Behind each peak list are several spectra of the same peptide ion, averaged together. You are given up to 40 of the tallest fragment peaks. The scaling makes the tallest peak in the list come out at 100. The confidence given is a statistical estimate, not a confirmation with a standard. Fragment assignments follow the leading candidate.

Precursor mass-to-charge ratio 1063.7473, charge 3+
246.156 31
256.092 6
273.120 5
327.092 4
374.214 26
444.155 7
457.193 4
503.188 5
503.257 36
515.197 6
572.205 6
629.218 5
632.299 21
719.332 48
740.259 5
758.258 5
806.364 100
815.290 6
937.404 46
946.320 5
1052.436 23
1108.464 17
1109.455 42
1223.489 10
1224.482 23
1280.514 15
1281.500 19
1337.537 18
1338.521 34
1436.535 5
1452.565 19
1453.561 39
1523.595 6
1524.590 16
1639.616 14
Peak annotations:
mz,ion
246.156,y2 +AR
374.214,y3 +Q
503.257,y4 +E
632.299,y5 +E
719.332,y6 +S
806.364,y7 +S
937.404,y8 +M
1052.436,y9 +N[Deamidated]
1109.455,y10 +G
1224.482,y11 +N[Deamidated]
1281.500,y12 +G
1338.521,y13 +G
1453.561,y14 +N[Deamidated]
1524.590,y15 +A
1639.616,y16 +D
273.120,b3 +NAS
1436.535,y14-NH3
256.092,b3-NH3
629.218,b7-NH3
758.258,b8-NH3
946.320,b10-NH3
Leading candidate: NASNDGSEGMLGAGTGMDAN[Deamidated]GGN[Deamidated]GN[Deamidated]MSSEEQAR (confidence 70%); N[Deamidated]ASNDGSEGMLGAGTGMDANGGN[Deamidated]GN[Deamidated]MSSEEQAR (confidence 15%); NASN[Deamidated]DGSEGMLGAGTGMDANGGN[Deamidated]GN[Deamidated]MSSEEQAR (confidence 5%); N[Deamidated]ASNDGSEGMLGAGTGMDAN[Deamidated]GGNGN[Deamidated]MSSEEQAR (confidence 5%)
Protein match: Peptidoglycan-associated lipoprotein (pal, P0A912)
Location: 27-59
Species: Escherichia coli

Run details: The sample originates from Escherichia coli. The peptide ions were fragmented by HCD.